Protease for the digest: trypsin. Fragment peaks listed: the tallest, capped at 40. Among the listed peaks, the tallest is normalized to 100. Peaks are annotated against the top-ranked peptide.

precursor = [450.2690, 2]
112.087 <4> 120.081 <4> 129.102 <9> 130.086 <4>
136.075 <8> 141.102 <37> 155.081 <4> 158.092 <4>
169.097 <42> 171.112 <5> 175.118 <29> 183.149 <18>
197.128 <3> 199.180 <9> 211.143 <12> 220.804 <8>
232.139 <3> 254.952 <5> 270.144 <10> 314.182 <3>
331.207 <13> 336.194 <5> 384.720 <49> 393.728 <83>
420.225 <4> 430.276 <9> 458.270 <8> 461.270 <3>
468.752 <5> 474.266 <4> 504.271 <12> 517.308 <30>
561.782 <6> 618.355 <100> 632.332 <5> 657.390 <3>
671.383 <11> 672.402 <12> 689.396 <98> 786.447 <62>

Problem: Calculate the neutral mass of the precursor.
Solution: Neutral mass = 2 × (m/z − 1.00728) = 898.523 Da.

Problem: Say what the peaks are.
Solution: y(1) +R 175.118, y(3) +GV 331.207, y(4) +V 430.276, y(5) +S 517.308, y(6) +T 618.355, y(7) +A 689.396, y(8) +P 786.447, y(8)^2+ 393.728, b(2) +IP 211.143, y(1)-NH3 158.092, y(3)-NH3 314.182, y(7)-H2O 671.383, y(7)-H2O^2+ 336.194, y(8)-H2O^2+ 384.720, a(2) 183.149, internal-PA-CO 141.102, internal-PA 169.097, internal-PAT 270.144, imm(R-NH3) 112.087

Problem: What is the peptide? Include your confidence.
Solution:
* IPATSVGVR [0.99]

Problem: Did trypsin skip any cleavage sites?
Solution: No missed sites.